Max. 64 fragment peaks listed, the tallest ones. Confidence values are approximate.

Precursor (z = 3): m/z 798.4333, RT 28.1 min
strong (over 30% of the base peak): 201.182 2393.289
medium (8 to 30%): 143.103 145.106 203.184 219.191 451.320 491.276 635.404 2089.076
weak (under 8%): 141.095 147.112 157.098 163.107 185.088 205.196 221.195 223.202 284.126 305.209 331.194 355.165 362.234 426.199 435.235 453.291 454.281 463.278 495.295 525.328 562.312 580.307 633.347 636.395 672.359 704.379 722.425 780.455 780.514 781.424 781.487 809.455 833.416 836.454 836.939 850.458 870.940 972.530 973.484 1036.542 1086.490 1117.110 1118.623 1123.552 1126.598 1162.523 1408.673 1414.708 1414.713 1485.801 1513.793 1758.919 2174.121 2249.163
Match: (+304.21)-GEAAAERPGEAAVASSPSK(+304.21), 0.99
Calculated monoisotopic mass: 2392.2808 Da | Error: -1.1 ppm | Bonds covered: 13 of 18 | Observed mass: 2392.278 Da | Stretches of unproven order: R7-A11, P17-S18
Fragment assignments:
451.320  y_1
635.404  y_3
722.425  y_4
809.455  y_5
362.234  b_1
491.276  b_2
562.312  b_3
633.347  b_4
704.379  b_5
833.416  b_6
672.359  b_11++
1414.713  b_12
1513.793  b_13
1758.919  b_16
836.454  y_14-H2O++
836.939  y_14-NH3++
1126.598  b_9-NH3
870.940  b_16-H2O++
463.278  a_2
1485.801  a_13
2393.289  precursor
305.209  cleaved tag

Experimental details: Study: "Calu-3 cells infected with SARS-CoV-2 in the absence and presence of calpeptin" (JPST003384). The origin of the sample is Homo sapiens. Recorded for this sample: strain: Calu-3; material: cells. Digestion was done with trypsin. The instrument in this experiment was TripleTOF 5600.